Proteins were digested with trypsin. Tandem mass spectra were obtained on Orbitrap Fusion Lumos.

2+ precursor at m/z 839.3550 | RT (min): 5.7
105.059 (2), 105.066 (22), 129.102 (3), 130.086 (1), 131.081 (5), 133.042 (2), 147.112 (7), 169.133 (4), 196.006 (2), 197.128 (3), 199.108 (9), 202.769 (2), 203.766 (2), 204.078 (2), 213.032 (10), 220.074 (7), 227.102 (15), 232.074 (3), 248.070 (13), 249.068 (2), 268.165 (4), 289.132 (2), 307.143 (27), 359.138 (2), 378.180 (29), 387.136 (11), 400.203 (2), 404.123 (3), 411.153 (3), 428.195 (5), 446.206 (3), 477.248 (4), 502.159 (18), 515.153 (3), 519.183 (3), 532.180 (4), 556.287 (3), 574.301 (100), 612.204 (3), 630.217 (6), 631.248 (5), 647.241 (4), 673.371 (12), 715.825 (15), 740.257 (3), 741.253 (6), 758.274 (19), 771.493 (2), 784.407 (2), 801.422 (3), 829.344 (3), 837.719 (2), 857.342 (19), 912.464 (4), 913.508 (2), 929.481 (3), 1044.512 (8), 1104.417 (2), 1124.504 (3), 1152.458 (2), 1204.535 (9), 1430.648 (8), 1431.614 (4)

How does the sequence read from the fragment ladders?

For the precursor at m/z 839.3550 in charge state 2+, the neutral mass is 1676.695 Da.

y series, C-terminal residue first, counted from water plus a proton (19.018):
y1 147.112: +128.094 = K
y2 307.143: +160.031 = C(+57.02)
y3 378.180: +71.037 = A
y4 477.248: +99.068 = V
y5 574.301: +97.053 = P
y6 673.371: +99.070 = V
y7 801.422: +128.051 = Q
y8 929.481: +128.059 = Q
y9 1044.512: +115.031 = D
y10 1204.535: +160.023 = C(+57.02)
y12 1430.648: +226.113 = a gap (could be E + P, in either order)
Subtracting the last y ion from MH+: 247.05 = a gap (could be C(+57.02) + S, in either order)

b series, N-terminal end first, starting from the mass of a proton (1.007):
b2 248.070: +247.063 = a gap (could be C(+57.02) + S, in either order)
b(n) 1104.417: +856.347 = an unread stretch

The steps fix <gap 247.063><gap 226.113>C(cam)DQQVPVAC(cam)K, where a mass stands for residues that they leave open.

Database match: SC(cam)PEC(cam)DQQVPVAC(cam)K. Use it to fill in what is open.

247.063 Da is SC(cam), whose residues add up to 247.063.
226.113 Da is PE, whose residues add up to 226.095.
The peptide's calculated mass is 1676.696 Da.

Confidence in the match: 0.99
Fragment matches: 147.112: y1, 307.143: y2, 378.180: y3, 477.248: y4, 574.301: y5, 673.371: y6, 801.422: y7, 929.481: y8, 1044.512: y9, 1204.535: y10, 1430.648: y12, 715.825: y12++, 248.070: b2, 1104.417: b9, 129.102: y1-H2O, 130.086: y1-NH3, 289.132: y2-H2O, 784.407: y7-NH3, 912.464: y8-NH3, 220.074: a2, 169.133: int. VP-CO, 197.128: int. VP, 199.108: int. PE-CO, 204.078: int. AC(cam)-CO, 227.102: int. PE, 232.074: int. AC(cam), 268.165: int. PVA, 387.136: int. C(cam)PE, 404.123: int. C(cam)DQ, 428.195: int. PVAC(cam), 502.159: int. PEC(cam)D, 532.180: int. C(cam)DQQ, 630.217: int. PEC(cam)DQ, 758.274: int. PEC(cam)DQQ, 133.042: imm(C(cam))